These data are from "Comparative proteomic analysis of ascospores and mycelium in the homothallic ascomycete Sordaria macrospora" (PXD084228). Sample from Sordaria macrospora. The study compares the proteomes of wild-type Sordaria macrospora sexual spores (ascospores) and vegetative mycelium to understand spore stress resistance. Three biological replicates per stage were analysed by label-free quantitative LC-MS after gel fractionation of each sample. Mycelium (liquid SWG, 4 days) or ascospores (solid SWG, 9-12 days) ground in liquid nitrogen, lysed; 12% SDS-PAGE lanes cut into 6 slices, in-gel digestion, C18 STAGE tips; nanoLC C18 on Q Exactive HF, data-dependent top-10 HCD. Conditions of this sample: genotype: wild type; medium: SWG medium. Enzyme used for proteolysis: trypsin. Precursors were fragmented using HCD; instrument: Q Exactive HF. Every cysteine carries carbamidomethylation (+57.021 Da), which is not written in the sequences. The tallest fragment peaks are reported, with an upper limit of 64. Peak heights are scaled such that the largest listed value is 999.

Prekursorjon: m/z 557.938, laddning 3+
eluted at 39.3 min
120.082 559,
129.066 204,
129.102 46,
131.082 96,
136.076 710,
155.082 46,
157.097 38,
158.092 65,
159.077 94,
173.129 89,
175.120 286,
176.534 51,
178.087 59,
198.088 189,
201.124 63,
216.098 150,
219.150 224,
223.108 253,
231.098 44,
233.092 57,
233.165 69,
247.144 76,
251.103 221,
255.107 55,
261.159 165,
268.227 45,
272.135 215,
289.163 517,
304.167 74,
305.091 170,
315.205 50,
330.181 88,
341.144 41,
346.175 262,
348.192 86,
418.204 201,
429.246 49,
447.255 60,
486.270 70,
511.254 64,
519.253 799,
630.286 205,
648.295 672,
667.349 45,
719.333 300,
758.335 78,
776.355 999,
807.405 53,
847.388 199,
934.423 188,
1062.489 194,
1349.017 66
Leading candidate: YSLFVGASAGAETENR, 0.99
PTMs: none
Cleavages seen: 13 of 15
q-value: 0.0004
Stretches of unproven order: Y1-S2, L3-F4
Peak labels: imm F (120.08) | int. GA (129.07) | int. VG-CO (129.10) | int. AS-CO (131.08) | imm Y (136.08) | int. VG (157.10) | y(1)-NH3 (158.09) | int. AS (159.08) | int. SL-CO (173.13) | y(1) (175.12) | int. GAS-H2O (198.09) | int. SL (201.12) | int. GAS (216.10) | int. FV-CO (219.15) | a(2) (223.11) | int. ET (231.10) | b(2)-H2O (233.09) | int. LF-CO (233.17) | int. FV (247.14) | b(2) (251.10) | int. LF (261.16) | y(2)-NH3 (272.14) | y(2) (289.16) | int. FVG (304.17) | int. SLF-H2O (330.18) | b(3)-H2O (346.18) | int. SLF (348.19) | y(3) (418.20) | b(4) (511.25) | y(4) (519.25) | y(5)-H2O (630.29) | y(5) (648.30) | b(6) (667.35) | y(6) (719.33) | y(7)-H2O (758.34) | y(7) (776.36) | b(8)-H2O (807.41) | y(8) (847.39) | y(9) (934.42) | y(11) (1062.49)